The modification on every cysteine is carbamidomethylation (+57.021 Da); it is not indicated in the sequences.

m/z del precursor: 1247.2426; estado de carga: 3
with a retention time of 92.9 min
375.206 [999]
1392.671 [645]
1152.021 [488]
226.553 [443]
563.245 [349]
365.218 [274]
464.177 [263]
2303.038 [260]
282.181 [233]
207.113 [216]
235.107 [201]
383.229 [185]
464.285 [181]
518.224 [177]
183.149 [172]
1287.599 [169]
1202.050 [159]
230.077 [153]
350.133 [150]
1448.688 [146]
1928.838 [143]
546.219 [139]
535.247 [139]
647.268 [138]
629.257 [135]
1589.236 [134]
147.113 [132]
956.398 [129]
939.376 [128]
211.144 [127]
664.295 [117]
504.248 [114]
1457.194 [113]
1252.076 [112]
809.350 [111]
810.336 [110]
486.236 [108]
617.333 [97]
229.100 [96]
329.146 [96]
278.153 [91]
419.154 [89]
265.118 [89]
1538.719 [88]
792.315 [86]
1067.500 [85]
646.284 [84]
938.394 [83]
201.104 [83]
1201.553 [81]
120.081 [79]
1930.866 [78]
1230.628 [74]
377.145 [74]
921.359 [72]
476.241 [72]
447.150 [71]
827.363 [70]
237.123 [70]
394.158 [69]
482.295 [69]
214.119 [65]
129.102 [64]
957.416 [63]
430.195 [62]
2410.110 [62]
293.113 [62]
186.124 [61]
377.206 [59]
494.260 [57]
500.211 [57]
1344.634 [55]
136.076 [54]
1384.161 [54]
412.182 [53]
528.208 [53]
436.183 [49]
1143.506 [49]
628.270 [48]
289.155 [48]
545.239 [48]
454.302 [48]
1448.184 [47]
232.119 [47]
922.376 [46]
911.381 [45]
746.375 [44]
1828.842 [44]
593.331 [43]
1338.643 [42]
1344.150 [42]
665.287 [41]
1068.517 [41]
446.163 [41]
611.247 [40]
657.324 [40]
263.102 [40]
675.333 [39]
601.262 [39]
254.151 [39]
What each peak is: y(1)+ (147.113), y(2)+ (278.153), y(3)+ (375.206), y(4)+ (504.248), y(5)+ (617.333), y(6)+ (746.375), y(9)+ (1067.500), y(18)+ (2303.038), y(18)++ (1152.021), y(19)++ (1201.553), y(20)++ (1252.076), y(21)++ (1287.599), y(22)++ (1344.150), y(23)++ (1392.671), y(24)++ (1457.194), y(25)++ (1538.719), y(26)++ (1589.236), b(2)+ (235.107), b(3)+ (350.133), b(4)+ (464.177), b(5)+ (563.245), b(6)+ (664.295), b(7)+ (827.363), b(8)+ (956.398), y(1)-H2O+ (129.102), y(4)-H2O+ (486.236), y(18)-NH3++ (1143.506), y(23)-NH3++ (1384.161), y(24)-H2O++ (1448.184), y(24)-NH3++ (1448.688), b(4)-H2O+ (446.163), b(4)-NH3+ (447.150), b(5)-H2O+ (545.239), b(5)-NH3+ (546.219), b(6)-H2O+ (646.284), b(6)-NH3+ (647.268), b(7)-H2O+ (809.350), b(7)-NH3+ (810.336), b(8)-H2O+ (938.394), b(8)-NH3+ (939.376), a(2)+ (207.113), a(4)+ (436.183), a(5)+ (535.247), internal-PI-CO (183.149), internal-NV-CO (186.124), internal-PM-CO (201.104), internal-PI (211.144), internal-NV (214.119), internal-PM (229.100), internal-DN (230.077), internal-TY-CO (237.123), internal-FD (263.102), internal-TY (265.118), internal-PIA (282.181), internal-YE (293.113), internal-DNV (329.146), internal-FDN (377.145), internal-PIAT (383.229), internal-TYE (394.158), internal-DNVT (430.195), internal-PIATV (482.295), immonium F (120.081), immonium Y (136.076), y(19)++ isotope (1202.050)
Leading candidate: SFDNVTYEPIATVPNTYYYYRDYSAELEPMK
How sure: 0.99
Competing matches: none
Modifications: none
Error: -0.4 ppm
Organism: Fervidobacterium pennivorans

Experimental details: Organism: Fervidobacterium pennivorans DSM 9078. Sample conditions: strain: DSM 9078; genome: CP003260. Peptides were produced with trypsin as the protease. Acquisition instrument: Orbitrap Exploris 480.